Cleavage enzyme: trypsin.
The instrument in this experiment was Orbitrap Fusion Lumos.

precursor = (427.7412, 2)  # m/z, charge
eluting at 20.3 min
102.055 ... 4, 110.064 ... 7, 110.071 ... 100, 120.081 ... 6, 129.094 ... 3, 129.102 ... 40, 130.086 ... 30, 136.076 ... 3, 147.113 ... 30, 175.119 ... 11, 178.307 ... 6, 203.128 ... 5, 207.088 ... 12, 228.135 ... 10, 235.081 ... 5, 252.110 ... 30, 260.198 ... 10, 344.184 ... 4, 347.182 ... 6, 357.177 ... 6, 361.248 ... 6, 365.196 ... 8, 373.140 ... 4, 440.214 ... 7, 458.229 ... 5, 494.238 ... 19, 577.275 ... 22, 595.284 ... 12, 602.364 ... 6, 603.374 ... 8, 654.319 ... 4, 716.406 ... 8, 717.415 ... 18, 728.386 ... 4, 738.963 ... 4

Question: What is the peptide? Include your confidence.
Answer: HNLETLK, 99%

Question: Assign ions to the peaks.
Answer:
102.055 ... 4 [E immonium], 110.064 ... 7 [?], 110.071 ... 100 [H immonium], 120.081 ... 6 [?], 129.094 ... 3 [?], 129.102 ... 40 [y1-H2O], 130.086 ... 30 [y1-NH3], 136.076 ... 3 [?], 147.113 ... 30 [y1], 175.119 ... 11 [?], 178.307 ... 6 [?], 203.128 ... 5 [?], 207.088 ... 12 [?], 228.135 ... 10 [NL internal], 235.081 ... 5 [b2-NH3], 252.110 ... 30 [b2], 260.198 ... 10 [y2], 344.184 ... 4 [LET internal], 347.182 ... 6 [b3-H2O], 357.177 ... 6 [NLE internal], 361.248 ... 6 [y3], 365.196 ... 8 [b3], 373.140 ... 4 [?], 440.214 ... 7 [?], 458.229 ... 5 [NLET internal], 494.238 ... 19 [b4], 577.275 ... 22 [b5-H2O], 595.284 ... 12 [b5], 602.364 ... 6 [?], 603.374 ... 8 [y5], 654.319 ... 4 [?], 716.406 ... 8 [?], 717.415 ... 18 [y6], 728.386 ... 4 [?], 738.963 ... 4 [?]

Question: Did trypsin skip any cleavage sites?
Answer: It has none.